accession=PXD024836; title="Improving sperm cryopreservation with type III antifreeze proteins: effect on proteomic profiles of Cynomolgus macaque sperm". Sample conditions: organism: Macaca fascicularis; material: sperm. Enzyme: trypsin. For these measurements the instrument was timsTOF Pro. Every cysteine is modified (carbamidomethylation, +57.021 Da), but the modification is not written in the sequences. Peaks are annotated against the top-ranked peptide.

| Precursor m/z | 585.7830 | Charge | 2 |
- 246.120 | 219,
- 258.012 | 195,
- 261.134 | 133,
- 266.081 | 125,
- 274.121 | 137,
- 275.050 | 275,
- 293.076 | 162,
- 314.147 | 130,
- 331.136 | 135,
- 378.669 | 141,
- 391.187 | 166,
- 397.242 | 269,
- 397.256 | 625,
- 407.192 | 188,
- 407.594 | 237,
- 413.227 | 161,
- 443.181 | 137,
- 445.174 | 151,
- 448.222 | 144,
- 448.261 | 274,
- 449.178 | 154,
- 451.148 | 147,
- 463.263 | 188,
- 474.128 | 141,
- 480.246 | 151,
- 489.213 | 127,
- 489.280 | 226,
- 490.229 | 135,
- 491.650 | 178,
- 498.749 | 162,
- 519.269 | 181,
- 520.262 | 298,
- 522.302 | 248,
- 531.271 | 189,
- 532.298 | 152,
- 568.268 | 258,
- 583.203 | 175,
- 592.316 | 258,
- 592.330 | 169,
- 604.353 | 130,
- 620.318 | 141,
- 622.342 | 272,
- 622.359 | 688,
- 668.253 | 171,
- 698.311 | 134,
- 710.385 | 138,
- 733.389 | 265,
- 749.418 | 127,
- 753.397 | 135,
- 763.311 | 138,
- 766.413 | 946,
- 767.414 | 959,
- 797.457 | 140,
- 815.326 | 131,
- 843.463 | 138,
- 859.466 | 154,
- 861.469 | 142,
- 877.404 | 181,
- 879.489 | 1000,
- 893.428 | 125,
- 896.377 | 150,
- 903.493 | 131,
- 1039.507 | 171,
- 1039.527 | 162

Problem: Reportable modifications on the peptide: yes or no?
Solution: Modifications to report: none.

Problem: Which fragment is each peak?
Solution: 397.256 [y3 +HLK], 622.359 [y5 +PQ], 766.413 [y7 +GS], 879.489 [y8 +L], 1039.527 [y9 +C], 520.262 [y9++], 861.469 [y8-H2O]

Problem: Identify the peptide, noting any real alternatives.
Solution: MCLGSPQHLK 99%

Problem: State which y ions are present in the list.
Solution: y3, y5, y7, y8 and y9.

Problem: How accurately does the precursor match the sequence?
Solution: Calculation gives m/z 585.7915, hence an error of -14.6 ppm.

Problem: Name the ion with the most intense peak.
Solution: m/z 879.489 is due to y8, that is, the last 8 residues (LGSPQHLK), charge 1+.

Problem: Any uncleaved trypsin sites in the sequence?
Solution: No site was missed.